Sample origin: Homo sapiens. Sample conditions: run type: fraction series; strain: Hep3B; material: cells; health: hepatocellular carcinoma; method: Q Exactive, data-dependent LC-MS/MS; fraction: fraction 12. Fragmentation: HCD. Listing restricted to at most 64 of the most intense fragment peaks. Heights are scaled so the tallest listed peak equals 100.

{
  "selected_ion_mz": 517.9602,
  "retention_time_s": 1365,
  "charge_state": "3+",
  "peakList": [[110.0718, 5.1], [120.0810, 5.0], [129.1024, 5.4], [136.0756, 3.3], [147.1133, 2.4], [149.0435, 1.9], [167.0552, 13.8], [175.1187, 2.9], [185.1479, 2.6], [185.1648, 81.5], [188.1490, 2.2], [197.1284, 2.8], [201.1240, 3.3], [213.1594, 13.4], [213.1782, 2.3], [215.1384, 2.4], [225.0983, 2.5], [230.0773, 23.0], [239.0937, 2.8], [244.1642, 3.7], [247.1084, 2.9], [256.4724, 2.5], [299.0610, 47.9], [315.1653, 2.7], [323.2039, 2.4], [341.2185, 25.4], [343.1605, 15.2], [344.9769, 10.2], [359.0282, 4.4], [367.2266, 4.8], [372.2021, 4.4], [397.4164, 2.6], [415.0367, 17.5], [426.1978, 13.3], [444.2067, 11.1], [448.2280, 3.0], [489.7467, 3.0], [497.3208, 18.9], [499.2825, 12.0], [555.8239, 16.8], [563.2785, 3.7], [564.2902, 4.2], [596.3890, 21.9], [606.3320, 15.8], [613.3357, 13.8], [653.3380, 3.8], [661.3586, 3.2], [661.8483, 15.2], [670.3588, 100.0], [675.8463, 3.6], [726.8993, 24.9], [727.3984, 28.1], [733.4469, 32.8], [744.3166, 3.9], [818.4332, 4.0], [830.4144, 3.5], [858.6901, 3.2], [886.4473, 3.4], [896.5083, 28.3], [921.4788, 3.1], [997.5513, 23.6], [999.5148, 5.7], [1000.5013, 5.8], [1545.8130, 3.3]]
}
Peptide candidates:
- VINDLTYHVRPPK (99%)
Theoretical neutral mass: 1550.8569 Da; Mass error: +1.2 ppm; Intensity explained: 73%; Bond coverage: 12 of 12; Protein: Calcium uniporter protein, mitochondrial (MCU, Q8NE86); Location: 152-164; Organism: Homo sapiens; Order taken from the database: none
Peak assignments:
m/z 670.3588: y11++
m/z 185.1648: a2
m/z 733.4469: y6
m/z 896.5083: y7
m/z 727.3984: y12++ isotope
m/z 341.2185: y3
m/z 726.8993: y12++
m/z 997.5513: y8
m/z 230.0773: internal ND
m/z 596.3890: y5
m/z 497.3208: y4
m/z 555.8239: y9++
m/z 606.3320: b10++
m/z 661.8483: y11-NH3++
m/z 343.1605: internal IND
m/z 613.3357: y10++
m/z 213.1594: b2
m/z 499.2825: y8++
m/z 444.2067: internal NDLT
m/z 129.1024: y1-H2O
m/z 110.0718: imm. H
m/z 367.2266: y6++
m/z 244.1642: y2
m/z 136.0756: imm. Y
m/z 661.3586: y11-H2O++
m/z 197.1284: internal LT-H2O
m/z 147.1133: y1
m/z 215.1384: internal LT